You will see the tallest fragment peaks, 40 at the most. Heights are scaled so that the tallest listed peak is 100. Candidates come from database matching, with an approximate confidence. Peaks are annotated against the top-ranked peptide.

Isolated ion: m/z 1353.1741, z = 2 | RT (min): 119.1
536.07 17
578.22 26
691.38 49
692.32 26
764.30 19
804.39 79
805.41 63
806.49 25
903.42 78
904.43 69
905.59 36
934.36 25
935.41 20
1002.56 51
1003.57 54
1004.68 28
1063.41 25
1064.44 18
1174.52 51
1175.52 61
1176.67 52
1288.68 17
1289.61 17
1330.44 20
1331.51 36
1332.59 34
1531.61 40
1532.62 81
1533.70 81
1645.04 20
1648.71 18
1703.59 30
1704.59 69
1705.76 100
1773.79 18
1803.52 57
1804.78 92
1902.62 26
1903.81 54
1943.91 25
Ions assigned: 536.07 [y4]; 764.30 [y6]; 934.36 [y8]; 1063.41 [y9]; 1330.44 [y12]; 1531.61 [y14]; 1703.59 [y16]; 578.22 [b3]; 691.38 [b4]; 804.39 [b5]; 903.42 [b6]; 1002.56 [b7]; 1174.52 [b9]; 1288.68 [b10]; 692.32 [b4 isotope]; 1064.44 [y9 isotope]; 1289.61 [b10 isotope]
Call: [TMT6plex]-C[Carbamidomethyl]STLLVVGDNSPAVEAVVEC[Carbamidomethyl]NSR
Chance of being right: 99%
PTMs: a TMT 6/10/11-plex tag on the N-terminus, carbamidomethylation on C1 and carbamidomethylation on C20
Formula: C109[13C]4H190N31[15N]O40S2
Calculated monoisotopic mass: 2704.3363 Da
Share of listed intensity explained: 34%
Bonds covered: 12 of 22
Protein: Protein NDRG3 (Ndrg3, Q9QYF9)

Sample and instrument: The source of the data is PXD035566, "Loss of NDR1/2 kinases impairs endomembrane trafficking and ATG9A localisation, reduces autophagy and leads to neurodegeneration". Material from Mus musculus was analysed. Digested with trypsin. Tandem mass spectra were obtained on Orbitrap Eclipse by means of CID fragmentation. Fragments were measured at unit resolution, so match them within 0.5 m/z.